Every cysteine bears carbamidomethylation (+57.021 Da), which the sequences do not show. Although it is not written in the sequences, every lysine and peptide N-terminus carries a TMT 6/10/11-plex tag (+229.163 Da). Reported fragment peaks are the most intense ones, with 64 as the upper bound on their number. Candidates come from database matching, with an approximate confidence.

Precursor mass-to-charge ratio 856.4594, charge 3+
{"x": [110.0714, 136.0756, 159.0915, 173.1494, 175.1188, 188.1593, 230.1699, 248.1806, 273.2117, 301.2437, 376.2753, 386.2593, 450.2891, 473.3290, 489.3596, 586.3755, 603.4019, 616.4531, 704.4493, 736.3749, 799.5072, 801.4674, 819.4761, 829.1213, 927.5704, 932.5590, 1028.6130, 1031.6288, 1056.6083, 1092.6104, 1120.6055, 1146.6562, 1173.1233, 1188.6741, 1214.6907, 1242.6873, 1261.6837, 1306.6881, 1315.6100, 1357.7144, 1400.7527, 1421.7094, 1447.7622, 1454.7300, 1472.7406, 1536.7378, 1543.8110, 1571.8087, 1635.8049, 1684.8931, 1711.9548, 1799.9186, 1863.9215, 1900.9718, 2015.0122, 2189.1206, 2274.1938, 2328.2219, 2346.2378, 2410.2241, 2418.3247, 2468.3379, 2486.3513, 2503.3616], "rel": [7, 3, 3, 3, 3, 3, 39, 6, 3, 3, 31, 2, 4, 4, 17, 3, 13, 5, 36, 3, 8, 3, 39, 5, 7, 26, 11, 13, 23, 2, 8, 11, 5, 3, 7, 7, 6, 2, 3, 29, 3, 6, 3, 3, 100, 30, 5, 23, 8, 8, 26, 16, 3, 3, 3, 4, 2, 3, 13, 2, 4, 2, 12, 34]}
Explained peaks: 376.2753: y1, 489.3596: y2, 603.4019: y3, 704.4493: y4, 819.4761: y5, 932.5590: y6, 1031.6288: y7, 1146.6562: y8, 1261.6837: y9, 1447.7622: y10, 1120.6055: b5, 1306.6881: b6, 1421.7094: b7, 1536.7378: b8, 1635.8049: b9, 1863.9215: b11, 586.3755: y3-NH3, 801.4674: y5-H2O, 799.5072: b3-CH4SO, 927.5704: b4-CH4SO, 1056.6083: b5-CH4SO, 1242.6873: b6-CH4SO, 1357.7144: b7-CH4SO, 1472.7406: b8-CH4SO, 1571.8087: b9-CH4SO, 1684.8931: b10-CH4SO, 1799.9186: b11-CH4SO, 1900.9718: b12-CH4SO, 2015.0122: b13-CH4SO, 1092.6104: a5, 159.0915: W immonium, 230.1699: cleaved tag
Candidate peptides:
1. M[Oxidation]KEQEWDDVIDTNLK [0.99]
PTMs: oxidation on M1; Calculated mass: 2566.3557 Da; Precursor mass error: +0.2 ppm; Matched intensity: 73%; Stretches of unproven order: M1-E5

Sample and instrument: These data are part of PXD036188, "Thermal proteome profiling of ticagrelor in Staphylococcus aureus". Sample species: Staphylococcus aureus. Sample details: tmt mix: ticagrelor doses and temperatures (2D thermal proteome profiling). Protease for the digest: trypsin. Acquisition instrument: Q Exactive.